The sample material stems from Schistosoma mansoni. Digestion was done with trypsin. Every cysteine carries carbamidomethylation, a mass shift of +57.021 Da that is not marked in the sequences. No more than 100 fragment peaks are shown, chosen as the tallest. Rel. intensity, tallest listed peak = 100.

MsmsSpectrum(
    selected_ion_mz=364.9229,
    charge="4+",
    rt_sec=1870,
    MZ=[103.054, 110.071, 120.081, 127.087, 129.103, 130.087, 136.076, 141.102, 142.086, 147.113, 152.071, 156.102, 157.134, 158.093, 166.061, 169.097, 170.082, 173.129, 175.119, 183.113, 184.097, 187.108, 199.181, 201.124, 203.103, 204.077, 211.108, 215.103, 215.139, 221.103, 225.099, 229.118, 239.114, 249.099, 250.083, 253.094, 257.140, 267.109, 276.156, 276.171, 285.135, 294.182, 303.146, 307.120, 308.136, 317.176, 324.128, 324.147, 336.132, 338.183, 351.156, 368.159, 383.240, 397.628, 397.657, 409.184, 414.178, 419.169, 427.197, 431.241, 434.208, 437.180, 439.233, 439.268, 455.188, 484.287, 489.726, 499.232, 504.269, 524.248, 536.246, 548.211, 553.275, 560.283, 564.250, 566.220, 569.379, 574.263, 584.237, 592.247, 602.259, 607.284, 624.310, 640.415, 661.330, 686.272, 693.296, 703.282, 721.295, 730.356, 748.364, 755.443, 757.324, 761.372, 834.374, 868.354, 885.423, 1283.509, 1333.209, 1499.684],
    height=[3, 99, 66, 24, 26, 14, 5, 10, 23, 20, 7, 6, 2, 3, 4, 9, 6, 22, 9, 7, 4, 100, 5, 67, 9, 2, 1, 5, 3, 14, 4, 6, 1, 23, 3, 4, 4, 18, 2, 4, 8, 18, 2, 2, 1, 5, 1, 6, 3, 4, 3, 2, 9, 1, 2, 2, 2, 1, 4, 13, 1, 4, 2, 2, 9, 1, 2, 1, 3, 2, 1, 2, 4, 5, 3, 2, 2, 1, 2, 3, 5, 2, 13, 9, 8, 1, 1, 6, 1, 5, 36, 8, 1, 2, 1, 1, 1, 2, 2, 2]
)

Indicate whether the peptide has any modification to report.
None to report.

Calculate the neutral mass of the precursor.
The calculation (m/z − 1.00728) × 4 returns 1455.662 Da.

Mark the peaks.
y1 +K (147.11), y2 +F (294.18), y3 +H (431.24), y4 +E (560.28), y5 +T (661.33), y6 +S (748.36), y7 +H (885.42), b2 +DV (215.10), y1-H2O (129.10), y1-NH3 (130.09), y2-H2O (276.17), y6-H2O (730.36), y7-H2O^2 (434.21), a2 (187.11), internal DL-CO (201.12), internal HS (225.10), internal DL (229.12), internal EH-CO (239.11), internal EH-H2O (249.10), internal HF-CO (257.14), internal EH (267.11), internal HF (285.14), internal TEH (368.16), internal EHF (414.18), internal EHST (455.19), immonium H (110.07), immonium F (120.08)

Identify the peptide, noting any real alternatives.
DVDLEHSTEHFK (0.99)
Looks chimeric with: FWHANTYR (3+, m/z 365.51): y1 (175.12), y2 (338.18), y3 (439.23), y4 (553.28), y5 (624.31), y6 (761.37)